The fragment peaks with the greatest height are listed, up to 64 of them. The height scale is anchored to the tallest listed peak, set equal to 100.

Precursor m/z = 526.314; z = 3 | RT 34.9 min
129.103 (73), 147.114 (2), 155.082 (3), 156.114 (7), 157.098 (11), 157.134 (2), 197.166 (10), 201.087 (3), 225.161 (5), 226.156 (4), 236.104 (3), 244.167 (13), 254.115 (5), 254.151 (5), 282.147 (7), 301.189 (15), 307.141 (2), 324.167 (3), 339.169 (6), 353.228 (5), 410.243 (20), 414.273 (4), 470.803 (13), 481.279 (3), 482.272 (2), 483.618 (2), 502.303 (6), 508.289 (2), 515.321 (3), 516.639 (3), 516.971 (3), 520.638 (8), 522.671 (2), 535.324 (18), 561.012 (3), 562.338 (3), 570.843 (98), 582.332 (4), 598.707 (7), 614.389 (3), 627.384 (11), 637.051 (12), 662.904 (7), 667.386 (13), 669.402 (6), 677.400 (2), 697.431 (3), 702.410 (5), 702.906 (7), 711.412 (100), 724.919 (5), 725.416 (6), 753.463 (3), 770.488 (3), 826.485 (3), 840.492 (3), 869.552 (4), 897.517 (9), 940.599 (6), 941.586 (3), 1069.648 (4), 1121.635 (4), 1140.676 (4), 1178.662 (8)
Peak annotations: none made
Interpretation: not identified
Precursor neutral mass: 1575.920 Da

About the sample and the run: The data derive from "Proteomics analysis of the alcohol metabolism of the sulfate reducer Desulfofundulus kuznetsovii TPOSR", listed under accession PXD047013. The biological source of the sample is Desulfofundulus sp. TPOSR. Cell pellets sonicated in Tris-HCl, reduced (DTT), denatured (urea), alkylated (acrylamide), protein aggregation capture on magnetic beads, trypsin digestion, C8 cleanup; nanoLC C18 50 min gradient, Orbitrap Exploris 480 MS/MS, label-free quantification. Experimental condition: strain: TPOSR (DSM 110707); genome: GCF_011393055.1; material: cells; treatment: lactate (20 mM) as electron donor; time: mid-exponential phase. The proteins underwent trypsin digestion. Mass spectrometer Orbitrap Exploris 480, fragmentation HCD.